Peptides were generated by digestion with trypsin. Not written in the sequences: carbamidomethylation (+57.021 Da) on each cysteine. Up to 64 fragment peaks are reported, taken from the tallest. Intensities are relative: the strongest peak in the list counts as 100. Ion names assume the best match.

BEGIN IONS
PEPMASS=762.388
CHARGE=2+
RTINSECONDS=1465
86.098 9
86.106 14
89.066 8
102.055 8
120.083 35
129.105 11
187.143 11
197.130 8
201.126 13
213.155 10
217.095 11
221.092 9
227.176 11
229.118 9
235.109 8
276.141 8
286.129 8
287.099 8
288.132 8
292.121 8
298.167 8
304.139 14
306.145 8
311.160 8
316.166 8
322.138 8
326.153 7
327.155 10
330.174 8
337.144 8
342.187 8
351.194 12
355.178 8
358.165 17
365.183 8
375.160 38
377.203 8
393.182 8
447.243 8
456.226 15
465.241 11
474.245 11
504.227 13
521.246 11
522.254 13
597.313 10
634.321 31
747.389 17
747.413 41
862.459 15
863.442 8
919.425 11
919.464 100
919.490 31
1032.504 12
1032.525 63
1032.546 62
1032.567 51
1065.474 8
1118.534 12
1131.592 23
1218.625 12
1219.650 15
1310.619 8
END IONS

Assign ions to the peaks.
  377.203 y(3)
  521.246 y(5)
  747.413 y(7)
  862.459 y(8)
  919.464 y(9)
  1032.546 y(10)
  306.145 b(3)
  393.182 b(4)
  1218.625 b(13)
  504.227 y(5)-17
  288.132 b(3)-18
  375.160 b(4)-18
  365.183 a(4)
  322.138 int SFS
  86.098 imm(L/I)
  120.083 imm(F)

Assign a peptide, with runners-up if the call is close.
{"ASFSVLGDILGSAMR": "high, 99%"}

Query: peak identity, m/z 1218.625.
m/z 1218.625: b(13), the first 13 residues (ASFSVLGDILGSA), charge 1+.